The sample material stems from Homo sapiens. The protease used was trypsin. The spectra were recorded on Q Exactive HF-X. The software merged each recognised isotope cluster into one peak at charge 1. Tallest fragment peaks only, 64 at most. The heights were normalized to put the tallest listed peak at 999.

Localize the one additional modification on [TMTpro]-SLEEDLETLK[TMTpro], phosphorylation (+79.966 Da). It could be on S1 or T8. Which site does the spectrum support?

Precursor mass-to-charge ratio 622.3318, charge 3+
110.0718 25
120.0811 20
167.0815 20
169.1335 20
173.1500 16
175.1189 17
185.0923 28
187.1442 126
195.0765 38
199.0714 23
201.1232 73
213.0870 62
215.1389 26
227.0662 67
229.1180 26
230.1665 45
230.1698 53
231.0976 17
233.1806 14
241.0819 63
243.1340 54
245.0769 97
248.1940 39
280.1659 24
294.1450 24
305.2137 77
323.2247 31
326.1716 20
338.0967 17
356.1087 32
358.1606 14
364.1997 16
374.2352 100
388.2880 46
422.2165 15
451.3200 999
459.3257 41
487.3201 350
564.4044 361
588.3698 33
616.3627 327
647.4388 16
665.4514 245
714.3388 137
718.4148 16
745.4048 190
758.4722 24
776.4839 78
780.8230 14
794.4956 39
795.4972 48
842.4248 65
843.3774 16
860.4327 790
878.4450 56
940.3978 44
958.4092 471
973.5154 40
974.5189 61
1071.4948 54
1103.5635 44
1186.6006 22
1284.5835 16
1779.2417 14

Modification at S1 explains y3 at 665.4514, b3 at 714.3388 and b5 at 958.4092; modification at T8 does not. The peptide is [TMTpro]-S[Phospho]LEEDLETLK[TMTpro], with the modification on S1.

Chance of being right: 99%
Assigned peaks: [(187.14, "int. TL-CO"), (201.12, "int. DL-CO"), (213.09, "int. ET-H2O"), (215.14, "int. TL"), (227.07, "int. ED-H2O"), (229.12, "int. DL"), (231.10, "int. ET"), (243.13, "int. LE"), (245.08, "int. ED"), (305.21, "whole tag"), (358.16, "int. EDL"), (451.32, "y1"), (487.32, "b2-H3PO4"), (564.40, "y2"), (616.36, "b3-H3PO4"), (647.44, "y3-H2O"), (665.45, "y3"), (714.34, "b3"), (745.40, "b4-H3PO4"), (776.48, "y4-H2O"), (794.50, "y4"), (843.38, "b4"), (860.43, "b5-H3PO4"), (940.40, "b5-H2O"), (958.41, "b5"), (973.52, "b6-H3PO4"), (1071.49, "b6")]